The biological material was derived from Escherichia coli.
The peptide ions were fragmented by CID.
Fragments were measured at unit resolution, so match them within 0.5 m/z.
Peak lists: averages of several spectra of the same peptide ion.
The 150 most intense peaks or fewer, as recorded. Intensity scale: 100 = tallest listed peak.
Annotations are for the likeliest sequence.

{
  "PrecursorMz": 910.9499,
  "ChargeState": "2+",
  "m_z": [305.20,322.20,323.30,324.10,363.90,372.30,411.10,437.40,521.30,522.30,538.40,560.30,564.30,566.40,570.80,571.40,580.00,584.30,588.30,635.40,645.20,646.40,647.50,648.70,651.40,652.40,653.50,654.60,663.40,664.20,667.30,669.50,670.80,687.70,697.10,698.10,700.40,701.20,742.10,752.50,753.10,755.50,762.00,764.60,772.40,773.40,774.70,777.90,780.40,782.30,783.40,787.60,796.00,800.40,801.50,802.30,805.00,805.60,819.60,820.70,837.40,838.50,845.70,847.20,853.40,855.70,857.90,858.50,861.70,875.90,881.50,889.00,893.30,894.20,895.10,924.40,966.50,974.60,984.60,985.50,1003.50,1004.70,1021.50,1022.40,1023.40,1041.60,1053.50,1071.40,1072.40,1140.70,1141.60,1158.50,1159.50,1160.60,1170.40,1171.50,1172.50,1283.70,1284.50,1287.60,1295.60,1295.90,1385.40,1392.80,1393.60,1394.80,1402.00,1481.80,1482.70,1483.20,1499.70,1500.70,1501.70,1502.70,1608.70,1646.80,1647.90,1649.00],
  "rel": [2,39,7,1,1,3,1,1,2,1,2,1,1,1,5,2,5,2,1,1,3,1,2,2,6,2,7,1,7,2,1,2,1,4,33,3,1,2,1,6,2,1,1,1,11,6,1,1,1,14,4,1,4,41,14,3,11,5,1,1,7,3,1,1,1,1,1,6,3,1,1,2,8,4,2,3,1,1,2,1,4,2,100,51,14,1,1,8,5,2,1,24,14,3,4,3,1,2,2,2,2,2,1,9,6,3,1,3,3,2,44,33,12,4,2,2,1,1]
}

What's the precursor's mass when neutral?
It comes to 1819.885 Da, via (m/z − 1.00728) × 2.

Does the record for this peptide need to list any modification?
Negative.

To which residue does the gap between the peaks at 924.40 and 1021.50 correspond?
Subtraction gives 97.10, which matches the residue mass of proline (P) (97.05).

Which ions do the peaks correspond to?
m/z 322.20: y2 +FR
m/z 651.40: y5 +LTD
m/z 837.40: y7 +GE
m/z 924.40: y8 +S
m/z 1021.50: y9 +P
m/z 1158.50: y10 +H
m/z 580.00: y10++
m/z 1295.60: y11 +H
m/z 1392.80: y12 +P
m/z 697.10: y12++
m/z 805.00: y14++ +SE
m/z 663.40: b6
m/z 800.40: b7 +H
m/z 1499.70: b14
m/z 1646.80: b15 +F
m/z 1003.50: y9-H2O
m/z 570.80: y10-H2O++
m/z 645.20: b6-H2O
m/z 782.30: b7-H2O
m/z 1481.80: b14-H2O
m/z 772.40: a7
m/z 652.40: y5 iso1
m/z 801.50: b7 iso1
m/z 838.50: y7 iso1
m/z 1022.40: y9 iso1
m/z 1159.50: y10 iso1
m/z 1500.70: b14 iso1
m/z 1647.90: b15 iso1

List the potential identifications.
VLSEPHHPSGELTDFR - firm

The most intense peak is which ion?
The peak at m/z 1021.50 belongs to y9, i.e. the last 9 residues (PSGELTDFR), charge 1+.

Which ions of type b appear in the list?
b6, b7, b14 and b15.

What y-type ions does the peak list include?
y2, y5, y7, y8, y9, y10, y11, y12 and y14.

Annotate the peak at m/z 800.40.
The identity of the m/z 800.40 peak is b7: the first 7 residues (VLSEPHH), charge 1+.